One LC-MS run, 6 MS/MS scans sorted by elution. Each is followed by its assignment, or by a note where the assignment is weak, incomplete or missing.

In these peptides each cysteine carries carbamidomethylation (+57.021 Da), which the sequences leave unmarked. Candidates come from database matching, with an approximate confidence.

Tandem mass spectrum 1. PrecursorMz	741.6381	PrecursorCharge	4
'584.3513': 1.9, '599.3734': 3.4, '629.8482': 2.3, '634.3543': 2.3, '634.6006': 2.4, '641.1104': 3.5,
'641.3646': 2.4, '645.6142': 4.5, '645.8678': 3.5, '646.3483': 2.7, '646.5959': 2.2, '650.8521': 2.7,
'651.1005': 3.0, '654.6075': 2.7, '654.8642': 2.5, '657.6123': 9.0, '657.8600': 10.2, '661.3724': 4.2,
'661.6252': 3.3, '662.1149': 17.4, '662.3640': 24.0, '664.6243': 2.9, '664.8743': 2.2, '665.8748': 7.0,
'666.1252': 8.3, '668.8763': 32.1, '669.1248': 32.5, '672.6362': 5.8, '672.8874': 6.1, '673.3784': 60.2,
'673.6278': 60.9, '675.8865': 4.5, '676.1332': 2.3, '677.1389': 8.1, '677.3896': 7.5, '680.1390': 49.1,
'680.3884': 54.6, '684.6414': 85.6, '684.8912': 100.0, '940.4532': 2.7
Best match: no peptide assigned

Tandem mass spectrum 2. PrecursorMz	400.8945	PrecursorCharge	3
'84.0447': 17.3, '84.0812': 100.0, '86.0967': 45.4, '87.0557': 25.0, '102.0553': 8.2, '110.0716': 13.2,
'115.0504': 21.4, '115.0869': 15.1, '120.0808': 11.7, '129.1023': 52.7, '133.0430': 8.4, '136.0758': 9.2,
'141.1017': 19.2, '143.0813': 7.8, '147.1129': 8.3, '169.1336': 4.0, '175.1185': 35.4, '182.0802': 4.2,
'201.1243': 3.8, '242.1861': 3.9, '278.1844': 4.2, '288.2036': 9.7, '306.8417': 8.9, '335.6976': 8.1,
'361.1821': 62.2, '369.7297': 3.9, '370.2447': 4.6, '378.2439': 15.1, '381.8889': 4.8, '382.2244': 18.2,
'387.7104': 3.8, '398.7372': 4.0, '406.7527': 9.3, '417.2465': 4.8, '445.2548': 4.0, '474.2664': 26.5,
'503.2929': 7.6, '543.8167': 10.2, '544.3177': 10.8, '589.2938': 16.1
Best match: KLQK[+114.0429]DLGER
ID confidence: probable, 95%
Ions assigned:
'84.0447': 17.3 <immonium E-H2O>, '84.0812': 100.0 <immonium K-NH3>, '86.0967': 45.4 <immonium L/I>, '87.0557': 25.0 <?>, '102.0553': 8.2 <immonium E>, '110.0716': 13.2 <?>,
'115.0504': 21.4 <?>, '115.0869': 15.1 <?>, '120.0808': 11.7 <?>, '129.1023': 52.7 <?>, '133.0430': 8.4 <?>, '136.0758': 9.2 <?>,
'141.1017': 19.2 <?>, '143.0813': 7.8 <?>, '147.1129': 8.3 <?>, '169.1336': 4.0 <?>, '175.1185': 35.4 <y1>, '182.0802': 4.2 <?>,
'201.1243': 3.8 <?>, '242.1861': 3.9 <b2>, '278.1844': 4.2 <?>, '288.2036': 9.7 <?>, '306.8417': 8.9 <?>, '335.6976': 8.1 <?>,
'361.1821': 62.2 <y3>, '369.7297': 3.9 <?>, '370.2447': 4.6 <b3>, '378.2439': 15.1 <?>, '381.8889': 4.8 <?>, '382.2244': 18.2 <?>,
'387.7104': 3.8 <?>, '398.7372': 4.0 <?>, '406.7527': 9.3 <?>, '417.2465': 4.8 <?>, '445.2548': 4.0 <?>, '474.2664': 26.5 <y4>,
'503.2929': 7.6 <?>, '543.8167': 10.2 <?>, '544.3177': 10.8 <?>, '589.2938': 16.1 <y5>

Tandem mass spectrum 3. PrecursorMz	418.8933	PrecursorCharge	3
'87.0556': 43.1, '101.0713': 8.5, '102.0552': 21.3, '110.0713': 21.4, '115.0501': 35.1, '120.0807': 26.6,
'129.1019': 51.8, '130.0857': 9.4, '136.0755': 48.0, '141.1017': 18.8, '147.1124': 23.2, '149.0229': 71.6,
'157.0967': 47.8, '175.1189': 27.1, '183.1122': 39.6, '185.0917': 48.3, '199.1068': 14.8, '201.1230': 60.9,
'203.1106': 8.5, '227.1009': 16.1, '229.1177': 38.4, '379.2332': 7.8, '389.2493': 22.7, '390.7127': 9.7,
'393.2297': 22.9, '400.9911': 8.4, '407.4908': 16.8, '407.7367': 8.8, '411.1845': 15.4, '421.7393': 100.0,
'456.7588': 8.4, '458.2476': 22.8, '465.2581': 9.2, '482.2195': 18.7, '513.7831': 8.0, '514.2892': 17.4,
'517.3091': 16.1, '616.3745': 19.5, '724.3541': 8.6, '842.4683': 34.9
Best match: unidentified

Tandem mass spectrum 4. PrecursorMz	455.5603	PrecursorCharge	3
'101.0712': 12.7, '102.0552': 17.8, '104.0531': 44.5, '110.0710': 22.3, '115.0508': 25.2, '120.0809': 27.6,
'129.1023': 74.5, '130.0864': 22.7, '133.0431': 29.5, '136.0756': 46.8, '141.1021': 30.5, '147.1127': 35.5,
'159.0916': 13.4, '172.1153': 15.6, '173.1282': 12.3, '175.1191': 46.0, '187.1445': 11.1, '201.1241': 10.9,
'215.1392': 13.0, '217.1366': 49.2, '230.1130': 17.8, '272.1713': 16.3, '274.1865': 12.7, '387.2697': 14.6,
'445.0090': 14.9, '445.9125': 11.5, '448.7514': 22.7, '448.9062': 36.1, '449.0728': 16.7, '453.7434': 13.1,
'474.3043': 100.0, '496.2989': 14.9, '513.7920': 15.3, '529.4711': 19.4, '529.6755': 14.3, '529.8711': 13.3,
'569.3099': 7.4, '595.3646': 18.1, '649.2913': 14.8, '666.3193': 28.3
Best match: MLENSGCK[+114.0429]ALK
ID confidence: uncertain, 60%
Ions assigned:
'101.0712': 12.7 <?>, '102.0552': 17.8 <immonium E>, '104.0531': 44.5 <immonium M>, '110.0710': 22.3 <?>, '115.0508': 25.2 <?>, '120.0809': 27.6 <?>,
'129.1023': 74.5 <y1-H2O>, '130.0864': 22.7 <y1-NH3>, '133.0431': 29.5 <immonium C(cam)>, '136.0756': 46.8 <?>, '141.1021': 30.5 <?>, '147.1127': 35.5 <y1>,
'159.0916': 13.4 <?>, '172.1153': 15.6 <?>, '173.1282': 12.3 <?>, '175.1191': 46.0 <?>, '187.1445': 11.1 <?>, '201.1241': 10.9 <?>,
'215.1392': 13.0 <?>, '217.1366': 49.2 <a2>, '230.1130': 17.8 <?>, '272.1713': 16.3 <?>, '274.1865': 12.7 <?>, '387.2697': 14.6 <?>,
'445.0090': 14.9 <?>, '445.9125': 11.5 <?>, '448.7514': 22.7 <?>, '448.9062': 36.1 <?>, '449.0728': 16.7 <?>, '453.7434': 13.1 <?>,
'474.3043': 100.0 <?>, '496.2989': 14.9 <?>, '513.7920': 15.3 <?>, '529.4711': 19.4 <?>, '529.6755': 14.3 <?>, '529.8711': 13.3 <?>,
'569.3099': 7.4 <?>, '595.3646': 18.1 <?>, '649.2913': 14.8 <?>, '666.3193': 28.3 <?>

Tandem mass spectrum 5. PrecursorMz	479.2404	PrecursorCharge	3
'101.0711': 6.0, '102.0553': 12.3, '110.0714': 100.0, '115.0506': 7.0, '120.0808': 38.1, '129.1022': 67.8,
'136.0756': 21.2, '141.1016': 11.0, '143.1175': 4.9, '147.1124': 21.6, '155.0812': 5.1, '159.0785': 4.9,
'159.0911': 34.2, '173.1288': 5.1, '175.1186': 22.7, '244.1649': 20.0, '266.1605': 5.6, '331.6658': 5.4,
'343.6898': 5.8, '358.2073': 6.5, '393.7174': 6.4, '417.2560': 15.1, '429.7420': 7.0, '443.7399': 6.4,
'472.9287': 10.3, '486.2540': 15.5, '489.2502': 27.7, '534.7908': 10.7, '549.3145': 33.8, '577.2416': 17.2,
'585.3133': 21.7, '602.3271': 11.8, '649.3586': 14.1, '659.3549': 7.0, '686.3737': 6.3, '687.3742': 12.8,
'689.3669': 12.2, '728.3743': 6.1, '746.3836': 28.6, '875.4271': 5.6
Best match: SK[+114.0429]SCLGSIMNPK
ID confidence: secure, 99%
Ions assigned:
'101.0711': 6.0 <?>, '102.0553': 12.3 <?>, '110.0714': 100.0 <?>, '115.0506': 7.0 <?>, '120.0808': 38.1 <?>, '129.1022': 67.8 <y1-H2O>,
'136.0756': 21.2 <?>, '141.1016': 11.0 <?>, '143.1175': 4.9 <?>, '147.1124': 21.6 <y1>, '155.0812': 5.1 <?>, '159.0785': 4.9 <?>,
'159.0911': 34.2 <?>, '173.1288': 5.1 <?>, '175.1186': 22.7 <?>, '244.1649': 20.0 <y2>, '266.1605': 5.6 <?>, '331.6658': 5.4 <?>,
'343.6898': 5.8 <?>, '358.2073': 6.5 <y3>, '393.7174': 6.4 <?>, '417.2560': 15.1 <?>, '429.7420': 7.0 <?>, '443.7399': 6.4 <?>,
'472.9287': 10.3 <?>, '486.2540': 15.5 <?>, '489.2502': 27.7 <y4>, '534.7908': 10.7 <?>, '549.3145': 33.8 <?>, '577.2416': 17.2 <b4>,
'585.3133': 21.7 <y5-NH3>, '602.3271': 11.8 <y5>, '649.3586': 14.1 <?>, '659.3549': 7.0 <?>, '686.3737': 6.3 <?>, '687.3742': 12.8 <?>,
'689.3669': 12.2 <y6>, '728.3743': 6.1 <y7-H2O>, '746.3836': 28.6 <y7>, '875.4271': 5.6 <?>

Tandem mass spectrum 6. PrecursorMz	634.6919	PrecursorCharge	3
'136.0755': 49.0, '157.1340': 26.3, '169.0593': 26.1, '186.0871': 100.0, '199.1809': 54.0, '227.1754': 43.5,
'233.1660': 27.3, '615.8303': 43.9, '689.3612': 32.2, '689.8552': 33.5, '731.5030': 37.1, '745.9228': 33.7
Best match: GQLLIFGATNWDLIGRK
ID confidence: probable, 90%
Ions assigned:
'136.0755': 49.0 <?>, '157.1340': 26.3 <?>, '169.0593': 26.1 <b2-NH3>, '186.0871': 100.0 <b2>, '199.1809': 54.0 <int. LL-CO>, '227.1754': 43.5 <int. LL>,
'233.1660': 27.3 <?>, '615.8303': 43.9 <y11++>, '689.3612': 32.2 <y12++>, '689.8552': 33.5 <?>, '731.5030': 37.1 <?>, '745.9228': 33.7 <y13++>

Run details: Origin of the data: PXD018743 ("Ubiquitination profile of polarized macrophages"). The sample derives from Mus musculus. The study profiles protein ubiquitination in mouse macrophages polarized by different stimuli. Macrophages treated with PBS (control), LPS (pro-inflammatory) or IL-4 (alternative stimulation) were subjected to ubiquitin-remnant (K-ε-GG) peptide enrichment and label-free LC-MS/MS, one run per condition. Urea lysis, DTT reduction, iodoacetamide alkylation, trypsin digestion, C18 desalting, K-ε-GG antibody enrichment (PTMScan); nanoLC on 30 cm C18 column, Q Exactive Plus data-dependent top 10, positive mode. Experimental condition: material: macrophages; treatment: lipopolysaccharide; extract: K-ε-GG ubiquitin remnant peptide enrichment. Enzyme: trypsin. These are HCD spectra.